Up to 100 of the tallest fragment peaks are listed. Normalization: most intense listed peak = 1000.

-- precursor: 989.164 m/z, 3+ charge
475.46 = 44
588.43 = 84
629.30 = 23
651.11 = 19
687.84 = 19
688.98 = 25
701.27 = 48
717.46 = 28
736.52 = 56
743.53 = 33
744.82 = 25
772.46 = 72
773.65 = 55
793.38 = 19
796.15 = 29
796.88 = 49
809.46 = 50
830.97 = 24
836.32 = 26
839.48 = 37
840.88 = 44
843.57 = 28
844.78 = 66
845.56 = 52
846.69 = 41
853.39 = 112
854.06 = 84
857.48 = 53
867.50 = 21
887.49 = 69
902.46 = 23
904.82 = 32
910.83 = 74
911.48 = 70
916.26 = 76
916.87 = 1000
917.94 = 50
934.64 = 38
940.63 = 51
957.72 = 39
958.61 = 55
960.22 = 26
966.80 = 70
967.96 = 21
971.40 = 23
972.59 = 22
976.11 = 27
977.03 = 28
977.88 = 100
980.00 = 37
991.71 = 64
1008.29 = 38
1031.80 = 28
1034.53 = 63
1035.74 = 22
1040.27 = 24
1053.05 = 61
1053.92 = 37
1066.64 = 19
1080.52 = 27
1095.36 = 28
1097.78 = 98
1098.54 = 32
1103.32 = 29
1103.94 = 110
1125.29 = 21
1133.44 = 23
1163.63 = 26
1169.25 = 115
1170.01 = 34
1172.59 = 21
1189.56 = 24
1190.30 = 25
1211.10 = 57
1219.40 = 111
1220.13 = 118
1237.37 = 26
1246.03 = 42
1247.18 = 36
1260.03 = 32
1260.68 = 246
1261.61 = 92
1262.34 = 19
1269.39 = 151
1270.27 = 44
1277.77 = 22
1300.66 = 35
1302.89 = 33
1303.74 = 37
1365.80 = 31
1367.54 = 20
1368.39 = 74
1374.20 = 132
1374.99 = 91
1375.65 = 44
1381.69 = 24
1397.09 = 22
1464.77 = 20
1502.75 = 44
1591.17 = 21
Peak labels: y5 588.43; y7 772.46; y8 887.49; y9 1034.53; y10 1163.63; y11 1260.68; y13 1502.75; y18++ 1053.05; y19++ 1103.94; y20++ 1169.25; y21++ 1219.40; y22++ 1269.39; y24++ 1374.20; y24+++ 916.87; b6 629.30; b11 1172.59; b12 1300.66; b15++ 853.39; b19++ 1097.78; b21++ 1189.56; y11 iso1 1261.61
Best match: FAPIVTMTHSSKYQNPEFDALLNEGR (high, 99%)
Mods: none
Elemental formula: C132H201N35O41S
Theoretical neutral mass: 2964.4440 Da
Explained intensity: 46%
Backbone bonds with an ion: 15 of 25
Protein match: ABC transporter substrate-binding protein (CPZ25_008150, A0A4P9C9G0)
Neutral mass: 2964.470 Da
Residues whose order the peaks leave open: F1-A2, P3-I4, H9-S11, Q14-N15, A20-L21, L22-R26

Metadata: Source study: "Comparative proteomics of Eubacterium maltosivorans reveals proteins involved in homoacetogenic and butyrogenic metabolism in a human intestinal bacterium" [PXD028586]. The sample under study is from Eubacterium maltosivorans. Sample details: material: cells; time: late exponential phase. Protein cleavage by trypsin. Instrument: LTQ Orbitrap; fragmentation: CID. Fragment tolerance: 0.5 m/z.